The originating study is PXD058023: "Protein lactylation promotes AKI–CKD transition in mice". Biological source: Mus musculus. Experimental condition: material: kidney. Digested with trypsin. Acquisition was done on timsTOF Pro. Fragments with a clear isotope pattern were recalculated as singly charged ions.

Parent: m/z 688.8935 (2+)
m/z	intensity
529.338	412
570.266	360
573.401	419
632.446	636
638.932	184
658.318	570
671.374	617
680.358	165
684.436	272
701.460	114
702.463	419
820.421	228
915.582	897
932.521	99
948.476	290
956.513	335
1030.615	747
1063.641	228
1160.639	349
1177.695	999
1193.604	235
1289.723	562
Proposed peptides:
1) AQFDTLQK[hydroxyisobutyryl]LVK: 85%
2) AQFDTLQKLVK[hydroxyisobutyryl]: 5%
The fragments leave the site open.
Mods: hydroxyisobutyrylation on K8 | Error: +1.0 ppm | Intensity explained: 48% | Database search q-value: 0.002 | Protein: Tyrosine-protein kinase Yes (Yes1, Q04736) | Position in protein: 226-236 | Measured neutral mass: 1375.772 Da
What each peak is (first sequence):
529.338	412	none
570.266	360	none
573.401	419	y4+
632.446	636	none
638.932	184	none
658.318	570	b6-H2O+
671.374	617	none
680.358	165	none
684.436	272	y5-NH3+
701.460	114	y5+
702.463	419	none
820.421	228	none
915.582	897	y7+
932.521	99	none
948.476	290	none
956.513	335	none
1030.615	747	y8+
1063.641	228	none
1160.639	349	y9-NH3+
1177.695	999	y9+
1193.604	235	none
1289.723	562	none